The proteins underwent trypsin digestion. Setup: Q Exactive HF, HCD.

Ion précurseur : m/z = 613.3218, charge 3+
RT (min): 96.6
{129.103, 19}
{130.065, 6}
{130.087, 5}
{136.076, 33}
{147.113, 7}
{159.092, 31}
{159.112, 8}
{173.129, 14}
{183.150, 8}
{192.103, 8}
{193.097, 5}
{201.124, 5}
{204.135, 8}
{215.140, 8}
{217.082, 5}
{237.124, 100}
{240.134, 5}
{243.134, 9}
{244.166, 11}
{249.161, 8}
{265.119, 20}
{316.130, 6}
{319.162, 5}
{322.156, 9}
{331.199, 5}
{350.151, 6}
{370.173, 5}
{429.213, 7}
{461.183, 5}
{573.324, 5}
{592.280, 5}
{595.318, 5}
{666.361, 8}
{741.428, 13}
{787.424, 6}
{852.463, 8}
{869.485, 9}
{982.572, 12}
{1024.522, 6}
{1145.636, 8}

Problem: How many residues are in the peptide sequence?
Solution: 15 amino acid residues.

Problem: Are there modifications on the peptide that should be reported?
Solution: No, none.

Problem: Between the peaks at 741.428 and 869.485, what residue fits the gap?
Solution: The gap equals 128.057 and corresponds to glutamine (Q), which has a residue mass of 128.059.

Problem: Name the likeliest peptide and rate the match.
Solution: TYLEWYLQKPGQSPK - 0.99

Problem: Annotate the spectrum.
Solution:
y1-18: 129.10
y1-17: 130.09
immonium Y: 136.08
y1: 147.11
immonium W: 159.09
internal-LE-28: 215.14
a2: 237.12
internal-LE: 243.13
y2: 244.17
b2: 265.12
internal-EW: 316.13
internal-WY-28: 322.16
y3: 331.20
internal-WY: 350.15
internal-PGQS: 370.17
internal-LEW: 429.21
y10^2: 573.32
internal-YLEW: 592.28
y6-18: 595.32
y11^2: 666.36
y7: 741.43
y13^2: 787.42
y8-17: 852.46
y8: 869.49
y9: 982.57
y10: 1145.64

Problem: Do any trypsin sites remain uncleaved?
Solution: No, none.

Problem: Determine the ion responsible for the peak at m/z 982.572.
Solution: Assignment for m/z 982.572: y9, i.e. the last 9 residues (LQKPGQSPK), charge 1+.